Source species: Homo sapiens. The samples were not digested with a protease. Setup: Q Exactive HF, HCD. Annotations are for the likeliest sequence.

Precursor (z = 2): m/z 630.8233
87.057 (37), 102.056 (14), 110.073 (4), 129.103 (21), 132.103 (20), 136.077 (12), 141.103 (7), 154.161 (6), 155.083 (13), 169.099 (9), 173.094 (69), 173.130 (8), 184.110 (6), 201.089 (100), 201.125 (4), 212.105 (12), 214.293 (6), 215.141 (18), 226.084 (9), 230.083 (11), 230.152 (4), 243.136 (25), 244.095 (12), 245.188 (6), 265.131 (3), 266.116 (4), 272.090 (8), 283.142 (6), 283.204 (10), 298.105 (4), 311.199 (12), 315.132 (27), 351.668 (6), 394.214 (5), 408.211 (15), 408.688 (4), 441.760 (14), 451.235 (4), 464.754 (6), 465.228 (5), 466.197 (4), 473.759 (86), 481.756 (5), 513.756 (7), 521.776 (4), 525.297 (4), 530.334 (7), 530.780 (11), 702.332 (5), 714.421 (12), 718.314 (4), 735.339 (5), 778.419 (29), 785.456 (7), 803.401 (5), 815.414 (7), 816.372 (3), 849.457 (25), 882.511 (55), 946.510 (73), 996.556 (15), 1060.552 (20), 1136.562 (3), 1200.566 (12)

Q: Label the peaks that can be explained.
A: y1 132.103; y2 245.188; y4 530.334; y6 778.419; y7 849.457; y8 946.510; y8(2+) 473.759; y9 1060.552; y9(2+) 530.780; b2 201.089; b3 315.132; y6-CH4SO 714.421; y7-CH4SO 785.456; y8-CH4SO 882.511; y8-CH4SO(2+) 441.760; y8-H2O(2+) 464.754; y9-CH4SO 996.556; y9-H2O(2+) 521.776; b3-NH3 298.105; b5-NH3 466.197; a2 173.094; int PA-CO 141.103; int PA 169.099; int NP-CO 184.110; int NP 212.105; int EL-CO 215.141; int EN-H2O 226.084; int EL 243.136; int EN 244.095; int NPA 283.142; int PAM[+15.9949]TRE 702.332; imm. N 87.057; imm. E 102.056

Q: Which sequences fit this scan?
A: AENPAM[+15.9949]TRELL (confidence 99%)

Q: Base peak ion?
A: The peak at m/z 201.089 is the ion b2, which here means the first 2 residues (AE), charge 1+.

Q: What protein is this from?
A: Armadillo repeat-containing X-linked protein 3 (ARMCX3, Q9UH62), residues 271 to 281.